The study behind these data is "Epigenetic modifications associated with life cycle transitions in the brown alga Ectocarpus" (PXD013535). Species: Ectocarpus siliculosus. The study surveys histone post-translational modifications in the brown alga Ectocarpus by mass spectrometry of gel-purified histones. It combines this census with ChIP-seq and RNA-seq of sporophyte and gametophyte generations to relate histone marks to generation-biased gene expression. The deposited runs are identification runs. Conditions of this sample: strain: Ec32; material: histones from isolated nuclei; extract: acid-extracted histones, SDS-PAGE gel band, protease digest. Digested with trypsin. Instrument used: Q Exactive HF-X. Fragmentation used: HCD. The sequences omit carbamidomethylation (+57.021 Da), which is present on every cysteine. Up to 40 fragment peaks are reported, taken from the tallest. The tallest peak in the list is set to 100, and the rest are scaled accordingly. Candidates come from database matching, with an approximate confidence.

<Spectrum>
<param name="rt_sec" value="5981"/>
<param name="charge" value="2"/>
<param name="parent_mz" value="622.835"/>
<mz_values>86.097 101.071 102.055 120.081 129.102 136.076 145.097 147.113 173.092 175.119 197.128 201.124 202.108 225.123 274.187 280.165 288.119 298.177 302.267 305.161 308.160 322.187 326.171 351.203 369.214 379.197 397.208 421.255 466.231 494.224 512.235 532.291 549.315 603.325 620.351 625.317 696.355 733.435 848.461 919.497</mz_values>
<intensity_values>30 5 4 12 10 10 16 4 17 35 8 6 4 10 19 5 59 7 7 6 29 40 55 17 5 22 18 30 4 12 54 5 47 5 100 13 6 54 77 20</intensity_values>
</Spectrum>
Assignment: [Gln->pyro-Glu]-QLTADLAQVFR - 99%
Modifications: cyclisation to pyroglutamate on the N-terminus
Elemental formula: C56H89N15O17
Monoisotopic mass: 1243.6561 Da
Cleavages seen: 9 of 10
Protein's organism: Ectocarpus siliculosus
Observed mass: 1243.655 Da
Order taken from the database: Q1-L2
Ions assigned:
y5: 620.35
y7: 848.46
internal TAD: 288.12
b3: 326.17
y6: 733.44
b5: 512.24
y4: 549.32
y2: 322.19
y1: 175.12
imm(L/I): 86.10
y3: 421.26
b3-H2O: 308.16
b4-H2O: 379.20
y8: 919.50
b4: 397.21
internal TA: 173.09
internal TA-CO: 145.10
b6: 625.32
b5-H2O: 494.22
imm(F): 120.08
b2: 225.12
a2: 197.13
a3: 298.18
y2-NH3: 305.16
b7: 696.36
imm(Q): 101.07
y4-NH3: 532.29
a4: 369.21
y5-NH3: 603.33